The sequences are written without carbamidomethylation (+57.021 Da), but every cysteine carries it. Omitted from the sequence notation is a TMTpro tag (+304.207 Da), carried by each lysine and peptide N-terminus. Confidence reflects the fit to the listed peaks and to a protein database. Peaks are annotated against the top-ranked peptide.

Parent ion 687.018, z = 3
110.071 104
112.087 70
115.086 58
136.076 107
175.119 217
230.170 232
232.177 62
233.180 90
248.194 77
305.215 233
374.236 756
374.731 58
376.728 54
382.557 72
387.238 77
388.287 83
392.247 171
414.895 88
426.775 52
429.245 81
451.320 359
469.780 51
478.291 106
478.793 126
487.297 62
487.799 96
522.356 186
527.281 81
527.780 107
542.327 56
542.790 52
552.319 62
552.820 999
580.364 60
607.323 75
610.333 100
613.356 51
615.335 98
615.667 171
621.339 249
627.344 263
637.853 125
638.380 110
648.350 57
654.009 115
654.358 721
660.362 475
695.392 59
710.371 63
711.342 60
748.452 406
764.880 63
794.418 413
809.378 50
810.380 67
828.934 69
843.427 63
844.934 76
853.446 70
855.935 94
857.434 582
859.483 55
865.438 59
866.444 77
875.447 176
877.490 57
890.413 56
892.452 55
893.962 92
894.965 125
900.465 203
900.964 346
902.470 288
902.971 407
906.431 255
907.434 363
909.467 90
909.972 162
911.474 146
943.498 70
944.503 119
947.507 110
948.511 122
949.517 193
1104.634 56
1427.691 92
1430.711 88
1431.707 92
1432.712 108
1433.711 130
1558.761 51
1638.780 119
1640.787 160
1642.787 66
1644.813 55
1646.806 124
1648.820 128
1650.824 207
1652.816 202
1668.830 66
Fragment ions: 112.087: imm R-NH3; 305.215: cleaved tag; 374.731: y4 2+; 451.320: y1; 522.356: y2; 542.327: b3-H3PO4; 542.790: b8-H3PO4 2+; 552.820: y7 2+; 610.333: y8 2+; 613.356: b4-H3PO4; 654.358: parent-H3PO4 3+; 710.371: y10 2+; 711.342: b4; 748.452: y4; 794.418: y12 2+; 857.434: b6-H3PO4; 859.483: y5-H2O; 877.490: y5; 1104.634: y7
Best match: S[Phospho]PAAEDAREPEAK
How sure: 0.99
PTMs: phosphorylation on S1
From protein: Symplekin (SYMPK, Q92797)
Location: 1259-1271
Organism: Homo sapiens
Neutral mass: 2058.032 Da
Cleavage: one end was not made by the enzyme
Order not shown by the fragments: P2-A3, A7-R8, P10-E11

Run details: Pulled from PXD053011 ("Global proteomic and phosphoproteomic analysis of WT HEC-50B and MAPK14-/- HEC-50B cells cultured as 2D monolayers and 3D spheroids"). Source organism: Homo sapiens. Conditions of this sample: strain: HEC-50B; material: cells; time: 12 days culture; extract: phosphopeptides (Fe-NTA enrichment); mixed conditions: wild type and MAPK14 knockout, 2D monolayer and 3D spheroid; fraction: 4. The protease here was trypsin. Setup: Orbitrap Exploris 480, HCD.